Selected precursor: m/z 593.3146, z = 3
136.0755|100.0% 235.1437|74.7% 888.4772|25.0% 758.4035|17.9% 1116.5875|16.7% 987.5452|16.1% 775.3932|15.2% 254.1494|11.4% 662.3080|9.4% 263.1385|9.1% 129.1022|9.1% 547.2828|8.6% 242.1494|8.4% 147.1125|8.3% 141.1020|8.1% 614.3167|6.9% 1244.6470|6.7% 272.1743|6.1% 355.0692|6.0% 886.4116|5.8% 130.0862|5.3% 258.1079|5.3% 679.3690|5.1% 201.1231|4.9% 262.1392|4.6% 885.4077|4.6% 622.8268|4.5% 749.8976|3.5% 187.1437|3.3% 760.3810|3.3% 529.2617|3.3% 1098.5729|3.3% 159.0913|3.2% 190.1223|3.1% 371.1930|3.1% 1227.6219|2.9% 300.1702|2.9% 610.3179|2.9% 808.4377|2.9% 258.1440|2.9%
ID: YVGTLQEVLIDREDK (confidence 0.99)
PTMs: none
Intensity explained: 84%
Cleavages seen: 11 of 14
Protein match: tRNA-2-methylthio-N(6)-dimethylallyladenosine synthase (miaB, B5Y8R7)
Residues: 365-379
Observed mass: 1776.922 Da
Order not fixed by the main ion series: Y1-V2, G3-T4, R12-E13
Explained peaks:
y1	147.1125
y2	262.1392
y4	547.2828
y5	662.3080
y6	775.3932
y7	888.4772
y8	987.5452
y9	1116.5875
y10	1244.6470
y10++	622.8268
y11++	679.3690
y13++	758.4035
b2	263.1385
y1-H2O	129.1022
y1-NH3	130.0862
y9-H2O	1098.5729
y10-NH3	1227.6219
y10-NH3++	614.3167
b13-H2O++	749.8976
a2	235.1437
int(LQ)	242.1494
int(QE)	258.1079
int(VGT)	258.1440
int(LQE)	371.1930
imm. Y	136.0755

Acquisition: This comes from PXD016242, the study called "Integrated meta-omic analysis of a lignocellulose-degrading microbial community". Experimental condition: organism: SEM1b microbial consortium (Ruminiclostridium thermocellum, Coprothermobacter proteolyticus, Methanothermobacter thermautotrophicus and others); material: cells from culture; medium: spruce cellulose medium; time: 18 h. Protease for the digest: trypsin. These are HCD spectra acquired on Q Exactive.